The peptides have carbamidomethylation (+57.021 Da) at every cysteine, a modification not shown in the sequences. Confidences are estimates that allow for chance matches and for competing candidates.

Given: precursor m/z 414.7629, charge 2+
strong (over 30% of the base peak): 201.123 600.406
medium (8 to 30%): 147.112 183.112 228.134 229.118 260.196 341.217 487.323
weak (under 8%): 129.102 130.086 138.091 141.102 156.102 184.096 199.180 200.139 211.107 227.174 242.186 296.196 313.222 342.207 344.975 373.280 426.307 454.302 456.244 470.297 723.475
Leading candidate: DLLNIIK
Estimated probability: 60%
Alternatives: DLLNLIK, probability 35%
The sequence fits with Ile and with Leu.
Precursor neutral mass: 827.511 Da
Matched peaks, assuming the first: 129.10 is y1-H2O | 130.09 is y1-NH3 | 147.11 is y1 | 199.18 is internal LL-CO | 200.14 is internal LN-CO | 201.12 is a2 | 211.11 is b2-H2O | 227.17 is internal LL | 228.13 is internal LN | 229.12 is b2 | 242.19 is y2-H2O | 260.20 is y2 | 341.22 is internal LLN | 373.28 is y3 | 454.30 is internal LLNI | 456.24 is b4 | 470.30 is y4-NH3 | 487.32 is y4 | 600.41 is y5

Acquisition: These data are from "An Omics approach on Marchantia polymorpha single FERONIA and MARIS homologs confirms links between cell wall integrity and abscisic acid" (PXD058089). The analysed material came from Marchantia polymorpha. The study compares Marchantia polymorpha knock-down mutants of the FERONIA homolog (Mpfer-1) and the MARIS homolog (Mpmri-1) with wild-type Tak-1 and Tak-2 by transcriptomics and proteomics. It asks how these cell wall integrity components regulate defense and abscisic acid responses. Recorded for this sample: run type: fraction series; material: thallus with rhizoids; pooled conditions: Tak-1, Tak-2, Mpfer-1, Mpmri-1; extract: strong cation exchange fractionation; fraction: SCX fraction 7. enzyme=trypsin. MS instrument: Q Exactive Plus | fragmentation: HCD.